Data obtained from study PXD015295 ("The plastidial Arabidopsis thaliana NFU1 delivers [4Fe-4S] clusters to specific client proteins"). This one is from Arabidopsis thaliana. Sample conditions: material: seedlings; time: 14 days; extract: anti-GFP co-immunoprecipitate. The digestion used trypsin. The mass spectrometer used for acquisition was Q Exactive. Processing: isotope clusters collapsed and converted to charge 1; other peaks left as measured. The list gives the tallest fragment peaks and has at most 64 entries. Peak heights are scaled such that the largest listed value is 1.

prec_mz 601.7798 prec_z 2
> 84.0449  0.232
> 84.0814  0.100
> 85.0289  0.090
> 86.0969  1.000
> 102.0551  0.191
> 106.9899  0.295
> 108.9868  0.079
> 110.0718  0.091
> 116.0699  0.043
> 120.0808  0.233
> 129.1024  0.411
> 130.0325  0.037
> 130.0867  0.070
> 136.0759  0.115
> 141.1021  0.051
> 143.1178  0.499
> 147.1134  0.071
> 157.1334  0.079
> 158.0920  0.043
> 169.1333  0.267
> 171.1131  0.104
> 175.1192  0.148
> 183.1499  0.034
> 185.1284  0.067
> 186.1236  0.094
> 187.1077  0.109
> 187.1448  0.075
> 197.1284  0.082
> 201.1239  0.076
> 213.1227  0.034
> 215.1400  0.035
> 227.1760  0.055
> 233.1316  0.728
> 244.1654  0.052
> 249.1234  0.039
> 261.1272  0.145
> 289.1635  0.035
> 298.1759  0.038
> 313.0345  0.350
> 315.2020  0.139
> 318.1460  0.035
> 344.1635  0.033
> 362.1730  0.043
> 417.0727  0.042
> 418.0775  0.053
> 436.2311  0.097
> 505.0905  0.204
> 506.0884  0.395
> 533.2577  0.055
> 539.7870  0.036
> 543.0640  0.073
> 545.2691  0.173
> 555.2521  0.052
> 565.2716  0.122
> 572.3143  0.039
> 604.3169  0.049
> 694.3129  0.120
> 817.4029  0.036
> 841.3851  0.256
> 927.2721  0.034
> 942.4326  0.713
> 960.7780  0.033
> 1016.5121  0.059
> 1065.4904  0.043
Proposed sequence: M(ox)ITFEEFNR 0.99
Modifications: oxidation on M1
Formula: C53H79N13O17S
Calculated monoisotopic mass: 1201.5438 Da
Mass error: +1.1 ppm
Intensity explained: 48%
Cleavages seen: 7 of 8
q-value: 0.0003
Observed mass: 1201.545 Da
Peak assignments: 84.0449 [E-H2O immonium], 86.0969 [L/I immonium], 102.0551 [E immonium], 120.0808 [F immonium], 158.0920 [y(1)-NH3], 175.1192 [y(1)], 187.1448 [internal-IT-CO], 197.1284 [b(2)-CH4SO], 215.1400 [internal-IT], 233.1316 [a(2)], 249.1234 [internal-TF], 261.1272 [b(2)], 289.1635 [y(2)], 298.1759 [b(3)-CH4SO], 344.1635 [b(3)-H2O], 362.1730 [b(3)], 436.2311 [y(3)], 565.2716 [y(4)], 694.3129 [y(5)], 841.3851 [y(6)], 942.4326 [y(7)]